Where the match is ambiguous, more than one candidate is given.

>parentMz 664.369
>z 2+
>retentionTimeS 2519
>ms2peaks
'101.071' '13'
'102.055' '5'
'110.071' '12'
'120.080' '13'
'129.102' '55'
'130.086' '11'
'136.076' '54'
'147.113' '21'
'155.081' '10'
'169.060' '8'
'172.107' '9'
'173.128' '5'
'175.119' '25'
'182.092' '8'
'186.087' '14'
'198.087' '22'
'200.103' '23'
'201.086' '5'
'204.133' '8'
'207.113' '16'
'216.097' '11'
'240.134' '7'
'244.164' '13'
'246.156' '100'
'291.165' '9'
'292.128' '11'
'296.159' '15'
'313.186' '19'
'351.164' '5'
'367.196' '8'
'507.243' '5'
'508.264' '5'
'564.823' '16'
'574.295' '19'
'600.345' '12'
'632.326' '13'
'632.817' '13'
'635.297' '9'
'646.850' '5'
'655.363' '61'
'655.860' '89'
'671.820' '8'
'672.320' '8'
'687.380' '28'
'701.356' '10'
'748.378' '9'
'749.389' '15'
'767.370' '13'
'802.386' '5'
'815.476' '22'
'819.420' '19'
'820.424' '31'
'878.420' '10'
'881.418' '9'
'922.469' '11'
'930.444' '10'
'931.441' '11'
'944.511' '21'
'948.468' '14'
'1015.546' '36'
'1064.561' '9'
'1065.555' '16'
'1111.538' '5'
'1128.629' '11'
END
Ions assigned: 101.071 -> a1 | 102.055 -> imm. E | 172.107 -> a2 | 175.119 -> y1 | 182.092 -> b2-H2O | 200.103 -> b2 | 201.086 -> int(AE) | 246.156 -> y2 | 296.159 -> b3-NH3 | 313.186 -> b3 | 367.196 -> b4-NH3 | 564.823 -> y10^2+ | 574.295 -> y5 | 600.345 -> y11^2+ | 655.363 -> parent-H2O^2+ | 655.860 -> parent-NH3^2+ | 687.380 -> y6 | 815.476 -> y7 | 944.511 -> y8 | 1015.546 -> y9 | 1064.561 -> b10-H2O | 1065.555 -> b10-NH3 | 1128.629 -> y10
Best hit: QALAEKLNVDAR
Chance of being right: 0.99
Modified residues: none; Chemical formula: C56H98N18O19; Calculated mass: 1326.7256 Da; Matched intensity: 51%; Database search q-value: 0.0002; Neutral mass: 1326.723 Da; Stretches of unproven order: N8-D10

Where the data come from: The digest was prepared with trypsin.